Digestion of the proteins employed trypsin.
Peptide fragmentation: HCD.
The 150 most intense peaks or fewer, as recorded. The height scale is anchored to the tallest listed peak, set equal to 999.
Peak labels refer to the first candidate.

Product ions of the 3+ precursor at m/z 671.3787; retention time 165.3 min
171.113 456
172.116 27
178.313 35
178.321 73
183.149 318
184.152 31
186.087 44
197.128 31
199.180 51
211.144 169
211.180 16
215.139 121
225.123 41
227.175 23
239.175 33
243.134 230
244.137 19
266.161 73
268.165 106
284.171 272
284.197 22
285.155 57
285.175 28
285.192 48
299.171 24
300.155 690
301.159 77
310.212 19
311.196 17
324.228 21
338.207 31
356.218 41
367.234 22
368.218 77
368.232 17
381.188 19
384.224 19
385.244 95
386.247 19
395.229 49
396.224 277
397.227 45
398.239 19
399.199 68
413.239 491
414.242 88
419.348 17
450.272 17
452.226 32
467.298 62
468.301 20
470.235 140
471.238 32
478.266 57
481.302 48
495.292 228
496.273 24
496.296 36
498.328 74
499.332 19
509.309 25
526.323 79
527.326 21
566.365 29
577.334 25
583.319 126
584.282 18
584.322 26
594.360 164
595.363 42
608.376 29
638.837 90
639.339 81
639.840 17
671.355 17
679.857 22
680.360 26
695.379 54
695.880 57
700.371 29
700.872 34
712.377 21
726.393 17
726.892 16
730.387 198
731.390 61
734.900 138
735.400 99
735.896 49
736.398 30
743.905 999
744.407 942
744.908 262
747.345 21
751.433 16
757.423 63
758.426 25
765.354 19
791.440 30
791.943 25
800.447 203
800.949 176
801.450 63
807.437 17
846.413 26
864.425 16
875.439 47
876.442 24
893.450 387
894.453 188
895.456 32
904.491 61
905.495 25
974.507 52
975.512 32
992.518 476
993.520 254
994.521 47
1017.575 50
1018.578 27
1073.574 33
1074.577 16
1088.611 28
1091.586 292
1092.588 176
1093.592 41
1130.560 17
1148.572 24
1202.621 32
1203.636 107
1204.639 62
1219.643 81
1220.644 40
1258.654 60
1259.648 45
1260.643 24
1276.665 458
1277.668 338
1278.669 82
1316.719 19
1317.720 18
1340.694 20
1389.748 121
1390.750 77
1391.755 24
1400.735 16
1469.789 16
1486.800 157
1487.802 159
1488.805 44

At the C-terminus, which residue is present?
Lysine (K)

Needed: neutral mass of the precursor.
Result 2011.114 Da; calc: (m/z − 1.00728) × 3.

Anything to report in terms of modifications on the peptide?
No modifications to list.

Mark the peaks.
171.113 = b2; 172.116 = b2 M+1; 183.149 = internal IP-CO; 184.152 = internal IP-CO M+1; 186.087 = internal GQ; 199.180 = internal LI-CO; 211.144 = internal IP; 215.139 = internal IE-CO; 225.123 = internal IE-H2O; 227.175 = internal LI; 243.134 = internal IE; 244.137 = internal IE M+1; 266.161 = y2-H2O; 268.165 = internal PLG; 284.171 = y2; 285.155 = internal GQV; 285.175 = y2 M+1; 299.171 = internal LGQ; 300.155 = b3; 301.159 = b3 M+1; 324.228 = internal LIP; 338.207 = internal IEL-H2O; 356.218 = internal IEL; 381.188 = y3-H2O; 384.224 = internal GQVV; 385.244 = a4; 386.247 = a4 M+1; 395.229 = b4-H2O; 396.224 = internal PLGQ; 397.227 = internal PLGQ M+1; 398.239 = internal LGQV; 399.199 = y3; 413.239 = b4; 414.242 = b4 M+1; 452.226 = y4-H2O; 470.235 = y4; 471.238 = y4 M+1; 495.292 = internal PLGQV; 496.296 = internal PLGQV M+1; 498.328 = a5; 499.332 = a5 M+1; 526.323 = b5; 527.326 = b5 M+1; 583.319 = y5; 584.322 = y5 M+1; 594.360 = internal PLGQVV; 595.363 = internal PLGQVV M+1; 638.837 = y11²⁺; 639.339 = y11²⁺ M+1; 639.840 = y11²⁺ M+2; 695.379 = y12²⁺; 695.880 = y12²⁺ M+1; 712.377 = y6-H2O; 730.387 = y6; 731.390 = y6 M+1; 734.900 = y13-H2O²⁺; 735.400 = y13-H2O²⁺ M+1; 735.896 = y13-H2O²⁺ M+2; 736.398 = y13-H2O²⁺ M+3; 743.905 = y13²⁺; 744.407 = y13²⁺ M+1; 744.908 = y13²⁺ M+2; 791.440 = y14-H2O²⁺; 791.943 = y14-H2O²⁺ M+1; 800.447 = y14²⁺; 800.949 = y14²⁺ M+1; 801.450 = y14²⁺ M+2; 875.439 = y7-H2O; 876.442 = y7-H2O M+1; 893.450 = y7; 894.453 = y7 M+1; 895.456 = y7 M+2; 974.507 = y8-H2O; 975.512 = y8-H2O M+1; 992.518 = y8; 993.520 = y8 M+1; 994.521 = y8 M+2; 1073.574 = y9-H2O; 1074.577 = y9-H2O M+1; 1091.586 = y9; 1092.588 = y9 M+1; 1093.592 = y9 M+2; 1202.621 = y10-NH3; 1219.643 = y10; 1220.644 = y10 M+1; 1258.654 = y11-H2O; 1259.648 = y11-H2O M+1; 1260.643 = y11-H2O M+2; 1276.665 = y11; 1277.668 = y11 M+1; 1278.669 = y11 M+2; 1389.748 = y12; 1390.750 = y12 M+1; 1391.755 = y12 M+2; 1469.789 = y13-NH3; 1486.800 = y13; 1487.802 = y13 M+1; 1488.805 = y13 M+2

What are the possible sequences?
GIELIPLGQVVYFIADHK, probability 0.99